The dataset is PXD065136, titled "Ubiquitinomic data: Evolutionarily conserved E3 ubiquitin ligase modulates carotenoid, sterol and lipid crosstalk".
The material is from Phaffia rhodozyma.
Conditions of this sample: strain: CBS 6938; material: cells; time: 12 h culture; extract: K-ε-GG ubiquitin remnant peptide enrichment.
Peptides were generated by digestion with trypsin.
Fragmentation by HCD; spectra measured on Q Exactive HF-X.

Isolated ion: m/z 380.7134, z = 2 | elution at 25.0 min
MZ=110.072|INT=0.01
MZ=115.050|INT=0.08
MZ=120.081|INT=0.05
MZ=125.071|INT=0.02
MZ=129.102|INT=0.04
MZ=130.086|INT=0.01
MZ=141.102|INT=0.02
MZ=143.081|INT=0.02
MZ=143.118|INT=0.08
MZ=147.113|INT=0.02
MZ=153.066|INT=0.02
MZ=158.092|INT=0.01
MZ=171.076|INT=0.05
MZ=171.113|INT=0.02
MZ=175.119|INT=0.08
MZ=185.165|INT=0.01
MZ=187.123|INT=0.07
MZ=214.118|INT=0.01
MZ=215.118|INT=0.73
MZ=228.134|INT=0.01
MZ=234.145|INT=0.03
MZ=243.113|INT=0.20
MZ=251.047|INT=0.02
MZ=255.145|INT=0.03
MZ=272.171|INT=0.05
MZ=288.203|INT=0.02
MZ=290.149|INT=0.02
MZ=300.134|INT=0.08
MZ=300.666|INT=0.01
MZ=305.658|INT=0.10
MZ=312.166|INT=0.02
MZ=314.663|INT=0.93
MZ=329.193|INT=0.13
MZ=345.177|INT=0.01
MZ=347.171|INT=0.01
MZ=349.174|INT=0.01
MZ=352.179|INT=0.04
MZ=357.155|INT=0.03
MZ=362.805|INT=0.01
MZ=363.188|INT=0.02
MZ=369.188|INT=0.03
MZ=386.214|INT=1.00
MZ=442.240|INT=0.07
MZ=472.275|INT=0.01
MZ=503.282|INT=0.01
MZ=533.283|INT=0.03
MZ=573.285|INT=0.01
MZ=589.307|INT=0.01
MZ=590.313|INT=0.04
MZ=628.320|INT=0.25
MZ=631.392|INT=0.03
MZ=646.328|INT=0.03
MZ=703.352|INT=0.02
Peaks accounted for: 129.102 y1-H2O, 130.086 y1-NH3, 143.118 a2, 147.113 y1, 171.113 b2, 234.145 y2, 345.177 y3-H2O, 363.188 y3, 573.285 y5-NH3, 590.313 y5
Peptide matches:
- GLNLESK 0.90
PTMs: none
Formula: C32H57N9O12
Share of listed intensity explained: 6%
Bonds covered: 4 of 6
Protein match: DNA-directed RNA polymerase subunit (A0A0F7SHN3)
Organism: Phaffia rhodozyma